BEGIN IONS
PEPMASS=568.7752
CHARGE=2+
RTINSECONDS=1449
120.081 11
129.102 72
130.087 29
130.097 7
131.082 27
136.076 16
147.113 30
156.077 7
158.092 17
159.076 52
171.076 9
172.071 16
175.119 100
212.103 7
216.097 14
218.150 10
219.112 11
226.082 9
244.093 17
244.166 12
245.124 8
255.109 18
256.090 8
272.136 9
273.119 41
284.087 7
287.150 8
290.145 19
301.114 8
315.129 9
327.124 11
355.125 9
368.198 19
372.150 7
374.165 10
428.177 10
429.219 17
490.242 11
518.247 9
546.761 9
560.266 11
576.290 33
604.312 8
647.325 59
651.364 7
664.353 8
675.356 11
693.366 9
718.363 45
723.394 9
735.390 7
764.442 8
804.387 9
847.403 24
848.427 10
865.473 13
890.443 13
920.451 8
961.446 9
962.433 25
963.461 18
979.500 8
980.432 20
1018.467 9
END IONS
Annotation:
* 175.119 = y1 +R
* 290.145 = y2 +D
* 664.353 = y5 +AFR
* 735.390 = y6 +A
* 368.198 = y6++
* 518.247 = y9++ +GNE
* 159.076 = b2 +TG
* 273.119 = b3 +N
* 847.403 = b8
* 962.433 = b9 +D
* 158.092 = y1-NH3
* 272.136 = y2-H2O
* 429.219 = y3-NH3
* 576.290 = y4-NH3
* 647.325 = y5-NH3
* 718.363 = y6-NH3
* 961.446 = y8-NH3
* 1018.467 = y9-NH3
* 255.109 = b3-H2O
* 256.090 = b3-NH3
* 131.082 = a2
* 245.124 = a3
* 560.266 = prec-NH3++
* 172.071 = internal GN
* 216.097 = internal NE-CO
* 219.112 = internal AF
* 226.082 = internal NE-H2O
* 244.093 = internal NE
* 301.114 = internal GNE
* 315.129 = internal NEA
* 372.150 = internal GNEA
* 490.242 = internal AFRD
* 120.081 = imm. F
Interpretation: TGNEAAFRDR
Confidence in the match: 99%
Lower-ranked matches: none
Modified residues: none
Calculated monoisotopic mass: 1135.5370 Da
Bond coverage: 7 of 9
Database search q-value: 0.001
Neutral mass: 1135.536 Da
Specificity: one end was not made by the enzyme
Residues the ladder does not order: A6-R8

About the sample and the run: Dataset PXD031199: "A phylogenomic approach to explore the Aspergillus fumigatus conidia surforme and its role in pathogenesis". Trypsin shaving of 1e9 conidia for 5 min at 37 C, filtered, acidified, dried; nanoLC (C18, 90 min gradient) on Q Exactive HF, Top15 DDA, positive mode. Experimental condition: material: conidial surface peptides (trypsin shaving); medium: potato dextrose agar. Digestion protease: trypsin. The measurements were made on Q Exactive HF.